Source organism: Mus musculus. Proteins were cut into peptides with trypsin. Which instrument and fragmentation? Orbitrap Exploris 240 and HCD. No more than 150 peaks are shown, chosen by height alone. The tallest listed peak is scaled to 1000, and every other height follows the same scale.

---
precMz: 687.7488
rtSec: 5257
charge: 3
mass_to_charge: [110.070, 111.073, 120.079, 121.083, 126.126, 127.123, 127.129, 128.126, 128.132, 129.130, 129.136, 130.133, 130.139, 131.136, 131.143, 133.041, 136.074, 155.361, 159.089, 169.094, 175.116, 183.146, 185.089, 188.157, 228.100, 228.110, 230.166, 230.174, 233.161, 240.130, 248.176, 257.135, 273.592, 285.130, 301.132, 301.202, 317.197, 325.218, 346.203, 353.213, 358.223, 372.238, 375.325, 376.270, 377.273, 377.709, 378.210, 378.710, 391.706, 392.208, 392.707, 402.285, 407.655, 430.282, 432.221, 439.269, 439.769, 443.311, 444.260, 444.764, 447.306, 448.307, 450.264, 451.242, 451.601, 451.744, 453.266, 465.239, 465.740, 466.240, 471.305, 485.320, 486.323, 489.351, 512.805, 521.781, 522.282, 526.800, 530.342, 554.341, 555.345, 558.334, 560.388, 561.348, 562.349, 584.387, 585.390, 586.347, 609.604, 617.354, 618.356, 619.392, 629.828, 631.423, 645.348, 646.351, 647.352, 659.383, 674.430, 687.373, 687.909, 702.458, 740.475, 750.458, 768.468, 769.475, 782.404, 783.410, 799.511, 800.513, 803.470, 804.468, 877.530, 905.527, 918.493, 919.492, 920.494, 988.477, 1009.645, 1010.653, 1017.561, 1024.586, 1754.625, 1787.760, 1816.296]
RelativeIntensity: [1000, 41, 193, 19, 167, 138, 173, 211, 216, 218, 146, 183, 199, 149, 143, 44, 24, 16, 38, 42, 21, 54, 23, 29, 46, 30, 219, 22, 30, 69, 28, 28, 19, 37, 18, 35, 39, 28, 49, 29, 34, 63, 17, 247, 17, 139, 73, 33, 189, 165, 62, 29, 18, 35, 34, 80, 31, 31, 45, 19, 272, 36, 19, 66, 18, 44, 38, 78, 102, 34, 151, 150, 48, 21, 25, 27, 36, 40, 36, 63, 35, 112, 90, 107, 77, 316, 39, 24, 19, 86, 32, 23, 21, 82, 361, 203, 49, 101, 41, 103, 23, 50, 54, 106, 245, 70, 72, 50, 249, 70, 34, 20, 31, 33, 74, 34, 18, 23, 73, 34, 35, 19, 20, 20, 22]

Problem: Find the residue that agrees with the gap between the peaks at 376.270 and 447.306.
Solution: The observed gap, 71.036, agrees with the residue mass of alanine (A), 71.037.

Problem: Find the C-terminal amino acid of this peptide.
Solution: Lysine, written K.

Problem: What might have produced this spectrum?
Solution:
1. [+229.1629]-AGILPSHFPLPAAIAK[+229.1629] | 99%

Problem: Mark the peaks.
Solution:
y1+: 376.270
y2+: 447.306
y3+: 560.388
y4+: 631.423
y5+: 702.458
y6+: 799.511
y8+: 1009.645
b1+: 301.202
b2+: 358.223
b3+: 471.305
b4+: 584.387
b6+: 768.468
b7+: 905.527
b7++: 453.266
b8++: 526.800
y2-NH3+: 430.282
b6-H2O+: 750.458
b7-H2O++: 444.260
a3+: 443.311
a6+: 740.475
a7+: 877.530
internal PA: 169.094
internal PS: 185.089
internal PAA: 240.130
internal HF-CO: 257.135
internal HF: 285.130
internal LPAA: 353.213
internal PLPAA: 450.264
imm(H): 110.070
imm(F): 120.079
intact tag: 230.166
reporter ion: 126.126
reporter ion: 127.123
reporter ion: 127.129
reporter ion: 128.126
reporter ion: 128.132
reporter ion: 129.130
reporter ion: 129.136
reporter ion: 130.133
reporter ion: 130.139
reporter ion: 131.136
reporter ion: 131.143
imm(H) isotope: 111.073
imm(F) isotope: 121.083
y1+ isotope: 377.273
b7-H2O++ isotope: 444.764
y2+ isotope: 448.307
b4+ isotope: 585.390
b6+ isotope: 769.475
y6+ isotope: 800.513
y8+ isotope: 1010.653
Probably mixed in: [+229.1629]-AALC[+57.0215]HFIVDELNAK[+229.1629] (3+), giving b2+ 372.238, b3+ 485.320, y3+ 561.348, b4+ 645.348, y4+ 674.430, b5+ 782.404, y5+ 803.470, y6+ 918.493, y7+ 1017.561